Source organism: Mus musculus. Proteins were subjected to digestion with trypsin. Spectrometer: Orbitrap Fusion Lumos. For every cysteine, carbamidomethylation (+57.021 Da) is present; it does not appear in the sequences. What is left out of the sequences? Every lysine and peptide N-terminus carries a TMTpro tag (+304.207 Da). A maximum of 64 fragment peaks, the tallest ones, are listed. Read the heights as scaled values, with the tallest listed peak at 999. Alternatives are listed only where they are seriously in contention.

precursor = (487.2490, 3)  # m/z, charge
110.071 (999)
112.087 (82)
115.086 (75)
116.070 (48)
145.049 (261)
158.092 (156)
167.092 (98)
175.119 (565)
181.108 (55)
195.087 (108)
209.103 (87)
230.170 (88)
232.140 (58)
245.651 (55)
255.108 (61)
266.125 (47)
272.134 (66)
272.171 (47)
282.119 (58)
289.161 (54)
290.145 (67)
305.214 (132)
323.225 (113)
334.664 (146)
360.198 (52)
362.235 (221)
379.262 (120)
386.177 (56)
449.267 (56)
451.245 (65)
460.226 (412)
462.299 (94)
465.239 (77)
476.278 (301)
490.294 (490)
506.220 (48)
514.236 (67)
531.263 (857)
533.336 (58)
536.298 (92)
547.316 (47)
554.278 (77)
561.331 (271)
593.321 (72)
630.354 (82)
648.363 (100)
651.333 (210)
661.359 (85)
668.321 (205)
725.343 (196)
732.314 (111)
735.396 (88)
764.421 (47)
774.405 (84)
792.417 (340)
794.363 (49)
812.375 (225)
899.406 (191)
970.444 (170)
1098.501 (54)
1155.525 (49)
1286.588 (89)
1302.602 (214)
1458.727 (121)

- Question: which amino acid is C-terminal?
  The residue is arginine (R).

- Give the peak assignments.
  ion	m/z
y1	175.119
y2	289.161
y4	460.226
y5	531.263
y6	668.321
y6++	334.664
y7	725.343
y8	812.375
y9	899.406
y10	970.444
y11	1098.501
b1	362.235
b2	490.294
b3	561.331
b4	648.363
b5	735.396
b6	792.417
b7++	465.239
y1-NH3	158.092
y2-NH3	272.134
y3-NH3	386.177
y5-NH3	514.236
y8-H2O	794.363
b4-H2O	630.354
b6-H2O	774.405
a2	462.299
a3	533.336
a6	764.421
int GH-CO	167.092
int HA-CO	181.108
int GH	195.087
int HA	209.103
int GHA	266.125
int SGH	282.119
immonium H	110.071
immonium R-NH3	112.087
tag ion	305.214

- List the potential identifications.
  GQASSGHAGNNR
P(correct): 99%
Next best: nothing close

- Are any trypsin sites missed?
  No.

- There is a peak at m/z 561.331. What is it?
  That peak, m/z 561.331, is b3: the first 3 residues (GQA), charge 1+.

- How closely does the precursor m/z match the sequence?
  The error is +0.2 ppm relative to the theoretical m/z of 487.2489.